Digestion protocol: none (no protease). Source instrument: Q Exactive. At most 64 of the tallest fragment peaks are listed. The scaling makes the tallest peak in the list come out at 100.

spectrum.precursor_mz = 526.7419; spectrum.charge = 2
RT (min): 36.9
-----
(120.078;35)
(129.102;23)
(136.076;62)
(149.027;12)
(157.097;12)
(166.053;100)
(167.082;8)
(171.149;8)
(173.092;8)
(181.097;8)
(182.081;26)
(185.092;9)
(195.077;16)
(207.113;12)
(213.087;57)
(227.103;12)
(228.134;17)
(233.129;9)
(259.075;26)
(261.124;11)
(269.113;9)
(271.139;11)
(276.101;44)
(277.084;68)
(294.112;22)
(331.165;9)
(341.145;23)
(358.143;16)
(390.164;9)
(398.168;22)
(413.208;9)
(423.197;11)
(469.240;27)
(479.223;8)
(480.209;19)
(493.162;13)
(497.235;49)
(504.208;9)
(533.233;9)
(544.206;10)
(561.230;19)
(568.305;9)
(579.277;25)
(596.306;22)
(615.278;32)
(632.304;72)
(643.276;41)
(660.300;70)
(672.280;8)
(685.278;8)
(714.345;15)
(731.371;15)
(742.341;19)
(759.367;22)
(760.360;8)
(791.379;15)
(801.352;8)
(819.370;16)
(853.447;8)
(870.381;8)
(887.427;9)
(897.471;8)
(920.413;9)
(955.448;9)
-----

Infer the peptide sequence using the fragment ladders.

The neutral mass calculated from the precursor m/z 526.7419 and charge 2+ is 1051.469 Da.

Stepping through the b ions from the N-terminus, beginning from a proton (1.007):
b2 261.124: +260.117 = a mass that would fit L/I + M(+15.99), or P + Y
b3 390.164: +129.040 = E
b4 504.208: +114.044 = N
b5 561.230: +57.022 = G
b6 660.300: +99.070 = V
b7 759.367: +99.067 = V
b8 887.427: +128.060 = Q
From the final b ion to the full peptide (MH+, water subtracted): 147.04 = M(+15.99)

These steps get as far as [gap 260.117]ENGVVQM(+15.99), leaving the gaps open.

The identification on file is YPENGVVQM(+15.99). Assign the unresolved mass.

260.117: YP, 260.116 by calculation
Peptide mass: 1051.464 Da (calculated).

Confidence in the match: almost certain, 99%
Peak identities: 166.053 y_1, 632.304 a_6, 660.300 b_6, 277.084 y_2-NH3, 136.076 Imm-Y, 497.235 PENGV internal, 276.101 y_2-H2O, 643.276 b_6-NH3, 341.145 PEN internal, 759.367 b_7, 398.168 PENG internal, 294.112 y_2, 596.306 PENGVV internal, 561.230 b_5, 742.341 b_7-NH3, 731.371 a_7, 271.139 NGV internal, 261.124 b_2, 544.206 b_5-NH3, 887.427 b_8, 533.233 a_5, 390.164 b_3, 504.208 b_4, 233.129 a_2